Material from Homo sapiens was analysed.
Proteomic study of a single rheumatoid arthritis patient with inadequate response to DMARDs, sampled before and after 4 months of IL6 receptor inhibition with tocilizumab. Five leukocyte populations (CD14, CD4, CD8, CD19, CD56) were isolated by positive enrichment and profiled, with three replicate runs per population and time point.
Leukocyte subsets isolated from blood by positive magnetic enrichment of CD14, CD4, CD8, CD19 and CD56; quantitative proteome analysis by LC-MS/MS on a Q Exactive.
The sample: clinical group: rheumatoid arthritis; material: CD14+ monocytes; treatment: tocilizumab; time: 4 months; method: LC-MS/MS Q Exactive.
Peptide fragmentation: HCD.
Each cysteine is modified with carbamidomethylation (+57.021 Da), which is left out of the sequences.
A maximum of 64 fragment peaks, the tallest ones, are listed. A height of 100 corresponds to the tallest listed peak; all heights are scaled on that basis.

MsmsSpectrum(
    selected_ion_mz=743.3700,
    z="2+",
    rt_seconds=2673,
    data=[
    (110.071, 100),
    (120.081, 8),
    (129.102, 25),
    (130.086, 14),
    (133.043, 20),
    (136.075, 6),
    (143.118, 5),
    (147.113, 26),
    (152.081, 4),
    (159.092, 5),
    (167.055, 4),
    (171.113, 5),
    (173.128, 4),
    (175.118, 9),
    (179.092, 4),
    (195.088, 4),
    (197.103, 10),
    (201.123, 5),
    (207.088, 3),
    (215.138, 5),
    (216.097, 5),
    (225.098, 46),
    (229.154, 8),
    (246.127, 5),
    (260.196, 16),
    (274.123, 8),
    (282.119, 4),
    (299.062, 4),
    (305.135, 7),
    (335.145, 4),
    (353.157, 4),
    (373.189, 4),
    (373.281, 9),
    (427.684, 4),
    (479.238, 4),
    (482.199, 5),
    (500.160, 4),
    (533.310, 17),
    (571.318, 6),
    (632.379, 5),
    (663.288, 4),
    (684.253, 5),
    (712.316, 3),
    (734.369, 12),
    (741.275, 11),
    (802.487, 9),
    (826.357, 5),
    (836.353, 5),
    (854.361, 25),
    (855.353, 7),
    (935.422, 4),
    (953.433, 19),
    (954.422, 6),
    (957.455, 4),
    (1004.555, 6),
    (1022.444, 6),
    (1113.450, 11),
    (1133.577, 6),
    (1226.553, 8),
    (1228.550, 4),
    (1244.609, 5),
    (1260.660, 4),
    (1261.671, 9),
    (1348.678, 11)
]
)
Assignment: HSQESDGLVCLLK
Est. probability: 0.99
Chemical formula: C62H104N18O22S
Share of listed intensity explained: 77%
From protein: Tyrosine-protein kinase SYK (SYK, P43405)
Position in protein: 92-104
Taxon: Homo sapiens
Residues the ladder does not order: S5-D6
Fragment ions: 110.071 is immonium H; 129.102 is y1-H2O; 130.086 is y1-NH3; 133.043 is immonium C(cam); 143.118 is internal GL-CO; 147.113 is y1; 171.113 is internal GL; 197.103 is a2; 207.088 is b2-H2O; 216.097 is internal SQ; 225.098 is b2; 246.127 is internal CL-CO; 260.196 is y2; 274.123 is internal CL; 335.145 is b3-H2O; 353.157 is b3; 373.189 is internal LVC; 373.281 is y3; 427.684 is b8(2+); 482.199 is b4; 533.310 is y4; 632.379 is y5; 684.253 is b6; 734.369 is prec-H2O(2+); 741.275 is b7; 802.487 is y7; 836.353 is b8-H2O; 854.361 is b8; 935.422 is b9-H2O; 953.433 is b9; 1004.555 is y9; 1113.450 is b10; 1133.577 is y10; 1226.553 is b11; 1244.609 is y11-NH3; 1348.678 is y12